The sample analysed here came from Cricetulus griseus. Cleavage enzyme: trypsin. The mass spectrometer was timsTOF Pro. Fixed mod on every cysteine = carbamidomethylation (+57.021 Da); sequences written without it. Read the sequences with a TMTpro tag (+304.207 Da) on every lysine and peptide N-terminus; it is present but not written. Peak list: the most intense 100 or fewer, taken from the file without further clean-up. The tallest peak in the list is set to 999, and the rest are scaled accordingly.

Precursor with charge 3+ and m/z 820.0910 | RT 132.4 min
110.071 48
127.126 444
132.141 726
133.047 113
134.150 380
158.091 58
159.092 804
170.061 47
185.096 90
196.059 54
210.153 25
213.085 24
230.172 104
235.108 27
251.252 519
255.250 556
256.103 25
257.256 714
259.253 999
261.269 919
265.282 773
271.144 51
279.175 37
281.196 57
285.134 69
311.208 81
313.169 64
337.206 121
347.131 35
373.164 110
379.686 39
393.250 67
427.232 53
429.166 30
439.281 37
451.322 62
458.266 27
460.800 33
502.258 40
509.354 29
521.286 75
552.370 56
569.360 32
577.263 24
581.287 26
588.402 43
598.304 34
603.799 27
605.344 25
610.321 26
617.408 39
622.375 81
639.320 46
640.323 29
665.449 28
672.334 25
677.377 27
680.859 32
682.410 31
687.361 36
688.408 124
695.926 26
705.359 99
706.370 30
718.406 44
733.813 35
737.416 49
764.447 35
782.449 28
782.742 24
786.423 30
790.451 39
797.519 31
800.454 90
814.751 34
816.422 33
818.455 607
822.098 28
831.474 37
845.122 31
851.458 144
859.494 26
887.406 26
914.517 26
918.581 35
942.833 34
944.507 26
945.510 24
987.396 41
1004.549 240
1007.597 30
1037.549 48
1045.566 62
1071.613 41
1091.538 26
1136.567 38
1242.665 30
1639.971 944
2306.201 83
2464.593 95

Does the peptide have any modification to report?
No, there is none to report.

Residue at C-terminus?
K, lysine.

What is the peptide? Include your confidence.
TDPSLWCVSAWNDNGK [0.90]

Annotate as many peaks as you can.
127.126 (reporter), 132.141 (reporter), 134.150 (reporter), 159.092 (imm(W)), 451.322 (y(1)), 521.286 (b(2)), 598.304 (y(8)^2), 622.375 (y(3)), 639.320 (y(9)-NH3^2), 687.361 (b(4)-H2O), 737.416 (y(4)), 800.454 (b(5)-H2O), 818.455 (b(5)), 851.458 (y(5)), 1004.549 (b(6)), 1037.549 (y(6)), 1091.538 (y(7)-NH3)

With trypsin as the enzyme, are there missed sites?
The peptide contains none.

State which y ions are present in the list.
y1, y3, y4, y5, y6 and y8.

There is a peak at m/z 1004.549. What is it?
Ion b(6) is the peak at m/z 1004.549: the first 6 residues (TDPSLW), charge 1+.